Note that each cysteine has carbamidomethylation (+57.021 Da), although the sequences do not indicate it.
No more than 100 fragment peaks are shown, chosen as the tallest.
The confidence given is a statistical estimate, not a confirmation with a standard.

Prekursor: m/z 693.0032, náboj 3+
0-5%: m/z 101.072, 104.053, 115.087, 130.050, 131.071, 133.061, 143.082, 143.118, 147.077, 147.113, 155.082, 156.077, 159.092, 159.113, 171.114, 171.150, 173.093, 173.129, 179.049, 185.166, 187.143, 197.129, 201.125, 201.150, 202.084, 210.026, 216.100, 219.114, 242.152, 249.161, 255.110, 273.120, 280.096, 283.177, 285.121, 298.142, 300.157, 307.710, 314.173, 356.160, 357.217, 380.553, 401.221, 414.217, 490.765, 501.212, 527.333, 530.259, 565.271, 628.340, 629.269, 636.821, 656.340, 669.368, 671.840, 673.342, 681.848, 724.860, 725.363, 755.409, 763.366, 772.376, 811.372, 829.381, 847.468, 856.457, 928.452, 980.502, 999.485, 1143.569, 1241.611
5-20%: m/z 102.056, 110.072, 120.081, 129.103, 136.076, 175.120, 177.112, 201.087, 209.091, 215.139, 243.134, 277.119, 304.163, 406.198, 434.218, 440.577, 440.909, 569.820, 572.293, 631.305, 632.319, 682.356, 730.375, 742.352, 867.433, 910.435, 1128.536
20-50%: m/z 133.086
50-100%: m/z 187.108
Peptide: AYHEQLSVAEITNSAFEPA
Confidence: 99%
Elemental formula: C92H137N23O32; Calculated mass: 2075.9800 Da; Cleavages seen: 11 of 18; Protein: Tubulin alpha chain (AXG93_2507s1070, A0A176W7C9); Order not fixed by the main ion series: A1-E4, N13-S14, A15-E17, P18-A19
Assigned peaks: [(101.072, "Q immonium"), (102.056, "E immonium"), (110.072, "H immonium"), (120.081, "F immonium"), (136.076, "Y immonium"), (187.108, "y2"), (255.110, "int(NSA-H2O)"), (273.120, "int(NSA)"), (298.142, "y3-H2O"), (300.157, "int(VAE)"), (314.173, "int(AEI)"), (406.198, "b7-H2O^2"), (501.212, "b4"), (629.269, "b5"), (671.840, "b12^2"), (742.352, "b6"), (763.366, "b14-H2O^2"), (772.376, "b14^2"), (811.372, "b7-H2O"), (829.381, "b7"), (910.435, "b8-H2O"), (928.452, "b8"), (999.485, "b9"), (1128.536, "b10"), (1241.611, "b11")]

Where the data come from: The biological source of the sample is Marchantia polymorpha. The proteins underwent trypsin digestion. The peptide ions were fragmented by HCD; the mass spectrometer was Q Exactive.